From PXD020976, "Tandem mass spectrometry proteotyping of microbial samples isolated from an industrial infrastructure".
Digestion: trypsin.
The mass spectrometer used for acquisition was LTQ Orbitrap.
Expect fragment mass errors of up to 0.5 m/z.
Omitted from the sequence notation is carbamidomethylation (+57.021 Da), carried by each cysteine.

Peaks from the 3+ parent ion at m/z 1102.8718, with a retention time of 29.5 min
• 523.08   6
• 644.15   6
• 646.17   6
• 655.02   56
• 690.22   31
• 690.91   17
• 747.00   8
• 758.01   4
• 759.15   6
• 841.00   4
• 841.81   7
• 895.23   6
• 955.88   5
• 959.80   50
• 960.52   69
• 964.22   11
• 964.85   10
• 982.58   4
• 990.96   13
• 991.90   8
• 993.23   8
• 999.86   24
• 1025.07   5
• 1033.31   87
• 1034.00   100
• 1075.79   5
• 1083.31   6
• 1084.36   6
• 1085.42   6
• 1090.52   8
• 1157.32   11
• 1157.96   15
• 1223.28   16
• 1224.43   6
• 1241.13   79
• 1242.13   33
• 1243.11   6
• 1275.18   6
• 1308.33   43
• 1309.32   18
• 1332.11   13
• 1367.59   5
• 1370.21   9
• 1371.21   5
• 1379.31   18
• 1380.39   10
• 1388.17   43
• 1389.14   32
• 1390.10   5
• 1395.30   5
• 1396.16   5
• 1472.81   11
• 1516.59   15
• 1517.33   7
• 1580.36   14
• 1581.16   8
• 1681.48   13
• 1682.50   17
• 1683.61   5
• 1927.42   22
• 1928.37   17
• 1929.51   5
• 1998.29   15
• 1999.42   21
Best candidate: SFQPLADSFTFFPNSGALAPQSTTNYEIGAK (prob. 0.90)
PTMs: none
Chemical formula: C151H220N36O48
Error: +1.7 ppm
Explained intensity: 62%
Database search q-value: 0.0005
Stretches of unproven order: S1-Q3, P4-L5, S8-F9, T10-F11, P13-L18, P20-Q21, S22-T23, T24-Y26, E27-I28, G29-A30
Assignments:
- b6, 644.15
- y12(2+), 655.02
- y13(2+), 690.22
- b7, 759.15
- y8, 895.23
- y19(2+), 959.80
- b18(2+), 964.22
- b19-18(2+), 990.96
- b9, 993.23
- b19(2+), 999.86
- y20(2+), 1034.00
- y10, 1083.31
- y22(2+), 1157.96
- b11-18, 1223.28
- b11-18 iso1, 1224.43
- b11, 1241.13
- b11 iso1, 1242.13
- y12, 1308.33
- y12 iso1, 1309.32
- y25(2+), 1332.11
- y26(2+), 1367.59
- b12-18, 1370.21
- b12-18 iso1, 1371.21
- y13, 1379.31
- y13 iso1, 1380.39
- b12, 1388.17
- b12 iso1, 1389.14
- b26(2+), 1395.30
- y28(2+), 1472.81
- b28(2+), 1516.59
- b30(2+), 1580.36